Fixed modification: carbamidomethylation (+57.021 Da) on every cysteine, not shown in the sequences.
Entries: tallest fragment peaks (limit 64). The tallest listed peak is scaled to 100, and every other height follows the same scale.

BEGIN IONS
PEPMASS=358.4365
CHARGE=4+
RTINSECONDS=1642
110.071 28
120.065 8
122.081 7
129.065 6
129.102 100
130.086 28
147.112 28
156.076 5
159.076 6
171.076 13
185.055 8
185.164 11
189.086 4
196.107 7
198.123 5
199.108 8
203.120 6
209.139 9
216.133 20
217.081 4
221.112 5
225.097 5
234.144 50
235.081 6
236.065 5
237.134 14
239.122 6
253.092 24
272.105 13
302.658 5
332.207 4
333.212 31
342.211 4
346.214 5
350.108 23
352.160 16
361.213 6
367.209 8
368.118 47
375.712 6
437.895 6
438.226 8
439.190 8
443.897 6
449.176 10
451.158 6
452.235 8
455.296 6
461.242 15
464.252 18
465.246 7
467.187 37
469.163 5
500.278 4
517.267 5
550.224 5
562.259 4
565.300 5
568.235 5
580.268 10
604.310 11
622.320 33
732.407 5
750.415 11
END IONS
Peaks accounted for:
ion	m/z
y1	147.112
y2	234.144
y3	333.212
y4	464.252
y5	565.300
y6	622.320
y7	750.415
y7 2+	375.712
y10 3+	367.209
y12 3+	443.897
b2	217.081
b4	469.163
b5	568.235
y1-H2O	129.102
y1-NH3	130.086
y2-H2O	216.133
y6-H2O	604.310
y6-H2O 2+	302.658
y7-H2O	732.407
b4-H2O	451.158
b5-H2O	550.224
a2	189.086
internal-DHV	352.160
internal-DDH	368.118
internal-DHVI	465.246
internal-DDHV	467.187
imm. H	110.071
Peptide: TDDHVIKGTMVSK
Probability: 0.99
Competing matches: none found
Calculated monoisotopic mass: 1429.7235 Da
Explained intensity: 64%
From protein: All-trans-retinol dehydrogenase [NAD(+)] ADH7 (ADH7, P40394)
Position in protein: 61-73
Precursor neutral mass: 1429.717 Da

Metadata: Source species: Homo sapiens. Enzyme: trypsin. Dissociation method: HCD.